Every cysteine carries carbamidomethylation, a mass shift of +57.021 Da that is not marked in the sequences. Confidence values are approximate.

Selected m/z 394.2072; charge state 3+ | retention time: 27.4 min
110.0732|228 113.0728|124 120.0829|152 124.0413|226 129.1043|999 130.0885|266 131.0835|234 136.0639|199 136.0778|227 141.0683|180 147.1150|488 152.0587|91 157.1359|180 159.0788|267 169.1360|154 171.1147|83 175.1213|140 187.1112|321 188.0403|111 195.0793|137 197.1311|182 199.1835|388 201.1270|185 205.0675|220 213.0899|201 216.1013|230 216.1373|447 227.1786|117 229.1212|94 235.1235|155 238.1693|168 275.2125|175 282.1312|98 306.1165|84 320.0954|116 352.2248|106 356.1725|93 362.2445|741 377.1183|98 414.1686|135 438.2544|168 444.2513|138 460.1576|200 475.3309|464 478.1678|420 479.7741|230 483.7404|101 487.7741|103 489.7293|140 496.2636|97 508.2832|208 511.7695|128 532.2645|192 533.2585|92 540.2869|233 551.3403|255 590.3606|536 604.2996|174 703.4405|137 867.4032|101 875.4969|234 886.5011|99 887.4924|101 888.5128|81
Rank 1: TGM[Oxidation]GDIDISKK
How sure: 99%
PTMs: oxidation on M3
Molecular formula: C48H85N13O19S
Calculated monoisotopic mass: 1179.5805 Da
Share of listed intensity explained: 53%
Bonds covered: 9 of 10
Order not shown by the fragments: G4-D5
Labelled peaks:
m/z 129.10: y1-H2O
m/z 130.09: y1-NH3
m/z 131.08: a2
m/z 141.07: b2-H2O
m/z 147.12: y1
m/z 159.08: b2
m/z 238.17: y4^2
m/z 275.21: y2
m/z 306.12: b3
m/z 320.10: int(M[Oxidation]GD)
m/z 352.22: y6^2
m/z 362.24: y3
m/z 377.12: int(GM[Oxidation]GD)
m/z 414.17: b5-CH4SO
m/z 438.25: y8^2
m/z 444.25: int(DISK)
m/z 460.16: b5-H2O
m/z 475.33: y4
m/z 478.17: b5
m/z 479.77: y9-CH4SO^2
m/z 508.28: y10-CH4SO^2
m/z 511.77: y9^2
m/z 540.29: y10^2
m/z 590.36: y5
m/z 703.44: y6
m/z 875.50: y8

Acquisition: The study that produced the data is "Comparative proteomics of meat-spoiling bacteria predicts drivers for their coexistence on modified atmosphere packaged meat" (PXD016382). Conditions of this sample: material: bacterial cells; medium: meat simulation medium; time: exponential growth phase. Proteins were digested with trypsin. The fragmentation method was HCD, and the measurements were made on Q Exactive HF-X.